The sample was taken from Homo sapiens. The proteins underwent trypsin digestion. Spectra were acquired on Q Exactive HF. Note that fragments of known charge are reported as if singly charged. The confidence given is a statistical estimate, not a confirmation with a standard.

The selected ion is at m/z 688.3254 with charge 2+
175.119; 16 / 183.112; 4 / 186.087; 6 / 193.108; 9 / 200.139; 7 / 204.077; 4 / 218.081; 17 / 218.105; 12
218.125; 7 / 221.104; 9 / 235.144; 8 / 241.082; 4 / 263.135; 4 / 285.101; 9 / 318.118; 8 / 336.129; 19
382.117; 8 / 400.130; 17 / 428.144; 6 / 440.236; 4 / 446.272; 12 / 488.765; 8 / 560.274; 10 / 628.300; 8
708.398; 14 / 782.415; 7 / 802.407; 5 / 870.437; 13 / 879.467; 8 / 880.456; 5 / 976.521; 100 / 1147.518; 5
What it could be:
* HM[Oxidation]DPPPAPVQDR | fairly high, 90%
Modifications: oxidation on M2
Calculated mass: 1374.6350 Da
Precursor error: +0.9 ppm
Intensity explained: 55%
Cleavages seen: 5 of 11
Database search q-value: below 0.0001
Source protein: Microtubule-associated protein 1B (MAP1B, P46821)
Protein positions: 2197-2208
Order not shown by the fragments: H1-M2, P6-D11
Peak annotations: {"175.119": "y1", "221.104": "b2-CH4SO", "285.101": "b2", "336.129": "b3-CH4SO", "382.117": "b3-H2O", "400.130": "b3", "440.236": "y8 2+", "488.765": "y9 2+", "782.415": "y7", "879.467": "y8", "976.521": "y9"}